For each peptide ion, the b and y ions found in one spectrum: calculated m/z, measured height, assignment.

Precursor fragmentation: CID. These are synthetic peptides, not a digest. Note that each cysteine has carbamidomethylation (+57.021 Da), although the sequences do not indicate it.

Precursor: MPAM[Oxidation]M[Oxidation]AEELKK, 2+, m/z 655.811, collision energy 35
229.1005 | 1 = b2;
275.2078 | 4 = y2;
300.1376 | 4 = b3;
388.2918 | 8 = y3;
447.1730 | 3 = b4;
506.2461 | 4 = y8 2+;
517.3344 | 7 = y4;
541.7646 | 21 = y9 2+;
582.7585 | 6 = b10 2+;
590.2910 | 42 = y10 2+;
594.2084 | 6 = b5;
646.3770 | 100 = y5;
665.2455 | 3 = b6;
717.4141 | 4 = y6;
794.2881 | 7 = b7;
864.4495 | 6 = y7;
923.3307 | 8 = b8;
1011.4849 | 4 = y8;
1036.4148 | 15 = b9;
1082.5221 | 8 = y9;
1164.5098 | 13 = b10;
1179.5748 | 3 = y10

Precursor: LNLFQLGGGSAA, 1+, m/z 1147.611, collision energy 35
341.2183 | 1 = b3;
419.1885 | 2 = y6;
488.2867 | 1 = b4;
532.2725 | 16 = y7;
616.3453 | 12 = b5;
660.3311 | 13 = y8;
729.4294 | 36 = b6;
786.4509 | 12 = b7;
807.3995 | 14 = y9;
843.4723 | 17 = b8;
900.4938 | 29 = b9;
920.4836 | 10 = y10;
987.5258 | 55 = b10;
1034.5265 | 2 = y11;
1058.5629 | 100 = b11

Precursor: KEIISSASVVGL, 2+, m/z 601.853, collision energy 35
189.1234 | 16 = y2;
258.1448 | 4 = b2;
288.1918 | 29 = y3;
371.2289 | 15 = b3;
387.2602 | 4 = y4;
408.7267 | 2 = b8 2+;
458.2609 | 18 = b9 2+;
474.2922 | 16 = y5;
484.3130 | 54 = b4;
507.7951 | 81 = b10 2+;
536.3058 | 48 = b11 2+;
545.3293 | 13 = y6;
571.3450 | 22 = b5;
632.3614 | 9 = y7;
658.3770 | 8 = b6;
719.3934 | 42 = y8;
729.4141 | 27 = b7;
816.4462 | 11 = b8;
832.4775 | 13 = y9;
915.5146 | 100 = b9;
945.5615 | 2 = y10;
1014.5830 | 83 = b10;
1071.6045 | 14 = b11

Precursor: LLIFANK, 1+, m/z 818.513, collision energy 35
261.1557 | 27 = y2;
332.1928 | 66 = y3;
340.2595 | 25 = b3;
479.2613 | 100 = y4;
487.3279 | 12 = b4;
558.3650 | 35 = b5;
592.3453 | 64 = y5;
672.4079 | 34 = b6;
705.4294 | 11 = y6

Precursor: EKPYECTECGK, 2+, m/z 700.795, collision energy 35
364.1649 | 6 = y3;
572.2259 | 55 = y9 2+;
594.2552 | 6 = y5;
636.2734 | 12 = y10 2+;
647.3035 | 27 = b5;
754.2858 | 12 = y6;
883.3284 | 9 = y7;
1037.4244 | 3 = b8;
1046.3917 | 3 = y8;
1143.4446 | 100 = y9